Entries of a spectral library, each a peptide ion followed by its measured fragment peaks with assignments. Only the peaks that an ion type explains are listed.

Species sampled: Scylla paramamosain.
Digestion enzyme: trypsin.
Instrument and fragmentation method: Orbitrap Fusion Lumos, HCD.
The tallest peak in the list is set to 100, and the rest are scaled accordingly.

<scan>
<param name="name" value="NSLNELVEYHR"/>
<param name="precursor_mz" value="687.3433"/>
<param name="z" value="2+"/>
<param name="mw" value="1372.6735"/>
<x>110.071 136.076 158.092 173.128 174.087 175.119 183.112 201.123 202.082 228.134 229.118 244.093 297.155 312.178 315.166 357.177 475.241 604.283 703.351 816.434 945.477 1059.520</x>
<i>85 49 17 14 16 100 11 17 21 12 11 13 12 11 12 13 17 20 32 28 20 34</i>
<label>"imm. H" "imm. Y" "y1-NH3" "int(SL-CO)" "a2" "y1" "int(SL-H2O)" "int(SL)" "b2" "int(LN)" "int(VE)" "int(NE)" "b3-H2O" "y2" "b3" "int(LNE)" "y3" "y4" "y5" "y6" "y7" "y8"</label>
</scan>
Estimated confidence: 0.99